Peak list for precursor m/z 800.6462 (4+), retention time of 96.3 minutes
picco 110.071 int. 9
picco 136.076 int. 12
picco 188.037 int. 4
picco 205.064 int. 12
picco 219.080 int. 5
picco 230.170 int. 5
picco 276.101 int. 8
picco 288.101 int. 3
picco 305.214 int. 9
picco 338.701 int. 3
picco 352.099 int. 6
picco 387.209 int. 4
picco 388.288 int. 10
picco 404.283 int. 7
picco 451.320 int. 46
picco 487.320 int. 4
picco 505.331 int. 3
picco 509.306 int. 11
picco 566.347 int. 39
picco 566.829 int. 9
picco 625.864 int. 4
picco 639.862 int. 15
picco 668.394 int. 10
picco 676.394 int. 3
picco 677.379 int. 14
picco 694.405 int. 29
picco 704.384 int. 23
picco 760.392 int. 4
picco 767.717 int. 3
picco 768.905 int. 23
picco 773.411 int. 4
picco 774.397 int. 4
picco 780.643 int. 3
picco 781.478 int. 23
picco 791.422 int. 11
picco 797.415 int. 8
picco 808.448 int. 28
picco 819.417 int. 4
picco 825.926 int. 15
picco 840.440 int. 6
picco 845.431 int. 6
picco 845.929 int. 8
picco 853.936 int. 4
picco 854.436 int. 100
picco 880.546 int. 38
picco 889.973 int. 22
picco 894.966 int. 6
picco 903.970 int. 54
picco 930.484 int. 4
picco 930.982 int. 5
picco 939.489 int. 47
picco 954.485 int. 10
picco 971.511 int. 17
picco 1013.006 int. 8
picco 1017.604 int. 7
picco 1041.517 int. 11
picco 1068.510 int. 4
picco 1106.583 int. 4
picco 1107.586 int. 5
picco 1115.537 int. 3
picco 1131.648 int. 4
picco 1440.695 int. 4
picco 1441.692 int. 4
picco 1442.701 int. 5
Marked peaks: 110.071 -> imm. H, 136.076 -> imm. Y, 205.064 -> int(M(ox)G), 219.080 -> int(AM(ox)), 276.101 -> int(AM(ox)G), 305.214 -> cleaved tag, 338.701 -> y3-H2O²⁺, 352.099 -> int(M(ox)GM(ox)), 404.283 -> b1, 451.320 -> y1, 487.320 -> b2-H2O, 505.331 -> b2, 509.306 -> b6²⁺, 566.347 -> y2, 639.862 -> b8²⁺, 668.394 -> b3, 676.394 -> y3-H2O, 677.379 -> y3-NH3, 694.405 -> y3, 704.384 -> b9²⁺, 760.392 -> b10-NH3²⁺, 768.905 -> b10²⁺, 781.478 -> b4, 791.422 -> y4-NH3, 797.415 -> b11²⁺, 808.448 -> y4, 825.926 -> b12²⁺, 845.431 -> b13-H2O²⁺, 845.929 -> b13-NH3²⁺, 854.436 -> b13²⁺, 880.546 -> b5, 894.966 -> b14-H2O²⁺, 903.970 -> b14²⁺, 930.484 -> b15-H2O²⁺, 930.982 -> b15-NH3²⁺, 939.489 -> b15²⁺, 954.485 -> y5-NH3, 971.511 -> y5, 1013.006 -> b16²⁺, 1017.604 -> b6, 1041.517 -> b17²⁺, 1131.648 -> b7
Plausible peptides:
1) (tmtpro)-VTYLVHNFEEGGGVAM(ox)GM(ox)YNQDK(tmtpro)	0.99
Calculated monoisotopic mass: 3198.5611 Da | Error: -1.7 ppm | Backbone bonds with an ion: 22 of 22 | Protein: Isocitrate dehydrogenase [NADP] cytoplasmic (IDH1, O75874) | Protein positions: 165-187 | Species: Homo sapiens | Measured neutral mass: 3198.556 Da

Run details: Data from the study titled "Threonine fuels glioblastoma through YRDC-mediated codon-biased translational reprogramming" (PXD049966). Organism of origin: Homo sapiens. The sample: strain: GSC456; material: glioblastoma stem cells; health: glioblastoma; fraction: 04. Digested with trypsin. The instrument in this experiment was Orbitrap Fusion Lumos; ions were fragmented by HCD.